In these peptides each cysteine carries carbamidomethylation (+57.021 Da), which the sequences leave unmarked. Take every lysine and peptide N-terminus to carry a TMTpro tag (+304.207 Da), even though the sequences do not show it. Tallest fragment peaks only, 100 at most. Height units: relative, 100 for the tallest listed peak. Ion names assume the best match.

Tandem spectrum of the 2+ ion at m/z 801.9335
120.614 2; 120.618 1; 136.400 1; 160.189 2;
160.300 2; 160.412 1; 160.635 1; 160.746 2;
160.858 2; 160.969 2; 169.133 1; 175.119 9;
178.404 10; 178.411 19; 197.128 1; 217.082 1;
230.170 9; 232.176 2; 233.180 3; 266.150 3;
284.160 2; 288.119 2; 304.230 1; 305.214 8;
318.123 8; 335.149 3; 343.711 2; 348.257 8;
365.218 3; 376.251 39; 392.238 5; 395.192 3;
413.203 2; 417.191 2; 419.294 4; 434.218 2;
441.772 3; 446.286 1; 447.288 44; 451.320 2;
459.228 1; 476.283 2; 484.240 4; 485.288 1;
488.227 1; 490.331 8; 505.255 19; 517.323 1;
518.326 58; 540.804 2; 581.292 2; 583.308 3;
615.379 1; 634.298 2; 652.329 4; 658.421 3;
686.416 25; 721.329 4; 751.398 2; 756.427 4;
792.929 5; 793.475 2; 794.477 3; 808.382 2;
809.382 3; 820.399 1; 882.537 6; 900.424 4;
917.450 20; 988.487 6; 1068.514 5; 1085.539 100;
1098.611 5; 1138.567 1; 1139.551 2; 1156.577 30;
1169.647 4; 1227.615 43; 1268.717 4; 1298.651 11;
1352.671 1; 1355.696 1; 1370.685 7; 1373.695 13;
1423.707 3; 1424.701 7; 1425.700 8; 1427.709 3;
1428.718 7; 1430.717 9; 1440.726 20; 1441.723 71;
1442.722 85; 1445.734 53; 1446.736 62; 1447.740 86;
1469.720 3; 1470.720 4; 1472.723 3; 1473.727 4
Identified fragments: y10 at 1085.54, b3 at 518.33, b2 at 447.29, y12 at 1227.62, b1 at 376.25, y11 at 1156.58, b5 at 686.42, y8 at 917.45, y4 at 505.26, y1 at 175.12, y2-17 at 318.12, a3 at 490.33, a1 at 348.26, tag ion at 305.21, y9 at 988.49, b7 at 882.54, y10-17 at 1068.51, b9 at 1098.61, precursor-18^2 at 792.93, b10 at 1169.65, y6 at 721.33, internal-PVSEA at 484.24, a2 at 419.29, y8-17 at 900.42, b11 at 1268.72, a5 at 658.42, y2 at 335.15, internal-PAP at 266.15, internal-PAPV at 365.22, internal-PVSEAV at 583.31, y3-17 at 417.19, y11-17 at 1139.55, internal-PVS at 284.16, y3 at 434.22, y5 at 634.30, internal-SEA at 288.12, internal-PVSE at 413.20, internal-PAPVSE at 581.29, b4 at 615.38, y8^2 at 459.23, y11-18 at 1138.57, internal-PV-28 at 169.13, y4-17 at 488.23, y7 at 820.40, internal-SE at 217.08, internal-PV at 197.13
Proposed peptides:
1. AAAPAPVSEAVCR	99%
PTMs: only the fixed ones | Bond coverage: 12 of 12 | Species: Homo sapiens | Observed mass: 1601.852 Da

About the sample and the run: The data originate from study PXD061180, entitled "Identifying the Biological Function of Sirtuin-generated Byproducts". Source species: Homo sapiens. The study asks whether O-acetyl-ADP-ribose, a byproduct of sirtuin deacetylation, and related metabolites bind proteins. HCT116 cell lysates were treated with water or each metabolite, heated over a temperature gradient, and the soluble proteome was quantified in one TMTpro multiplex using a proteome integral solubility (PISA) assay. The runs are basic reversed-phase fractions of that single multiplex. Sample conditions: strain: HCT116; material: cell lysate; extract: soluble fraction after 48-58 °C heat gradient; multiplexed treatments: water control, O-acetyl-ADP-ribose, ADP-ribose, nicotinamide, NAD, AMP (1 mM each). Protease used: trypsin. The instrument in this experiment was Orbitrap Fusion Lumos; ions were fragmented by HCD.